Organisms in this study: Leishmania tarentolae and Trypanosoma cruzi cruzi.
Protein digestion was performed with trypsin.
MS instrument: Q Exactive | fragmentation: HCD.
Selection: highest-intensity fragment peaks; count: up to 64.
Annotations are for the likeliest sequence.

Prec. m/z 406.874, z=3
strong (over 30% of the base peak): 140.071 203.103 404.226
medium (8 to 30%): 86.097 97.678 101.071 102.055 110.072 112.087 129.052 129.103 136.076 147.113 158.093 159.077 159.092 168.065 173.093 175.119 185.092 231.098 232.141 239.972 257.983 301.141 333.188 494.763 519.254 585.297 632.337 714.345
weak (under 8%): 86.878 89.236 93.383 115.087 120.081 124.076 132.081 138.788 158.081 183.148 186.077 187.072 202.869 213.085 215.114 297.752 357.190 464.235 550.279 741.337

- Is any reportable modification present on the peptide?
  The answer is no.

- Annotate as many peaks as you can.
  - 175.119: y(1)
- 232.141: y(2)
- 333.188: y(3)
- 404.226: y(4)
- 519.254: y(5)
- 632.337: y(6)
- 494.763: y(9)^2
- 231.098: b(2)
- 158.093: y(1)-NH3
- 215.114: y(2)-NH3
- 550.279: y(10)-H2O^2
- 213.085: b(2)-H2O
- 203.103: a(2)
- 159.077: int. TG
- 173.093: int. AT
- 187.072: int. DA
- 357.190: int. AER
- 86.097: imm. L/I
- 102.055: imm. E
- 112.087: imm. R-NH3

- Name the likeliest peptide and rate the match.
  TEAERLDATGR
Conf.: 0.99